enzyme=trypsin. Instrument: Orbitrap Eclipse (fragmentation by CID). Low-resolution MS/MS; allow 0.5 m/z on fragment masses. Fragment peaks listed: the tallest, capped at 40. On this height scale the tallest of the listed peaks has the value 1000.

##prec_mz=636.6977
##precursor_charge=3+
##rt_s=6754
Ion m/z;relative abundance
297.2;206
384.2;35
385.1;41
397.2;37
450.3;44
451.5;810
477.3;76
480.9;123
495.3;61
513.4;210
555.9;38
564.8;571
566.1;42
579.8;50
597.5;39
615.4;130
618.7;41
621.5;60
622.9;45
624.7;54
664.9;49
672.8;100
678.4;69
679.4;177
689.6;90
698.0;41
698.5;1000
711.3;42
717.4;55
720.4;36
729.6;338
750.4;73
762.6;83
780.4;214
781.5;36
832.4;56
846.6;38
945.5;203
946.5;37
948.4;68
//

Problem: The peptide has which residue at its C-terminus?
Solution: Residue: lysine (K).

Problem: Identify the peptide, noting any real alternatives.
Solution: [+42.0106]-SSPAQPAVPAPLADLK[+304.2071]
Estimated confidence: 99%

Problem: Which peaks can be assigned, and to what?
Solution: 698.5 [y11++], 451.5 [y1], 564.8 [y8++], 729.6 [b15++], 780.4 [b8], 513.4 [b5], 679.4 [y3], 615.4 [b13++], 480.9 [y6++], 672.8 [b14++], 689.6 [y11-H2O++], 762.6 [y12++], 750.4 [y4], 948.4 [b10], 495.3 [b5-H2O], 579.8 [b12++], 385.1 [b4], 781.5 [b8 13C]

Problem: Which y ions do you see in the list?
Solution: y1, y3, y4, y6, y8, y11 and y12.